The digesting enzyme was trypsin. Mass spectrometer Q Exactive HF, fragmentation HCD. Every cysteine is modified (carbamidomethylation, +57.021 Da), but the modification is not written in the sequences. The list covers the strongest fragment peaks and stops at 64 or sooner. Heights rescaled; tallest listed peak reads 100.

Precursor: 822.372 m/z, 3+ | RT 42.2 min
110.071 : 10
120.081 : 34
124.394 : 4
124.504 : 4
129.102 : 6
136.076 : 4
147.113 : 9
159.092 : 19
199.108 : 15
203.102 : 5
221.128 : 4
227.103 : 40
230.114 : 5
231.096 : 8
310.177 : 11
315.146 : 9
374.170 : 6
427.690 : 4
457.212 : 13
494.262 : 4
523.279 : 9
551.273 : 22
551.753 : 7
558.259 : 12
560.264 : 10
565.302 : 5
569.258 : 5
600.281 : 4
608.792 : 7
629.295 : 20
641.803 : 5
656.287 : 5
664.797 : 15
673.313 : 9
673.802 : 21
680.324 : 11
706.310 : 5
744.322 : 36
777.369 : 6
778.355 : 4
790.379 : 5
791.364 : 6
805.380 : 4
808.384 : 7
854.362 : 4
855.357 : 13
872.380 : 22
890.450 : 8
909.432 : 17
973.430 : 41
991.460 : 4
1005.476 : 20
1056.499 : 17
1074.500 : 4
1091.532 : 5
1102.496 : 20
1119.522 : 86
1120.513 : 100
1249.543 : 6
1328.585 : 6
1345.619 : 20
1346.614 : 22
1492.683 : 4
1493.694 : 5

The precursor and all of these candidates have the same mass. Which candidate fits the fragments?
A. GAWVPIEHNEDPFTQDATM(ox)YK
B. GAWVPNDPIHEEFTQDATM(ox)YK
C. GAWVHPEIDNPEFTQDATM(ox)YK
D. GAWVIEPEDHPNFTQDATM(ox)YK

GAWVHPEIDNPEFTQDATM(ox)YK, listed as C. Count of matched b and y ions: 14 for A, 15 for B, 21 for C and 13 for D.

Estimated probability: 99%
Matched peaks: 147.113 y1; 310.177 y2; 457.212 y3; 558.259 y4; 629.295 y5; 744.322 y6; 872.380 y7; 973.430 y8; 1249.543 y10; 673.802 y11++; 315.146 b3; 551.273 b5; 777.369 b7; 890.450 b8; 1005.476 b9; 1119.522 b10; 560.264 b10++; 608.792 b11++; 1345.619 b12; 673.313 b12++; 1492.683 b13; 129.102 y1-H2O; 494.262 y4-CH4SO; 565.302 y5-CH4SO; 680.324 y6-CH4SO; 808.384 y7-CH4SO; 855.357 y7-NH3; 427.690 y7-H2O++; 909.432 y8-CH4SO; 1056.499 y9-CH4SO; 641.803 y11-CH4SO++; 1102.496 b10-NH3; 551.753 b10-NH3++; 600.281 b11-NH3++; 1328.585 b12-NH3; 664.797 b12-NH3++; 523.279 a5; 1091.532 a10; 199.108 PE-CO internal; 227.103 PE internal; 230.114 TQ internal; 374.170 PEF internal; 569.258 PEIDN internal; 110.071 immonium H; 120.081 immonium F; 136.076 immonium Y; 159.092 immonium W; 1346.614 b12 isotope; 1493.694 b13 isotope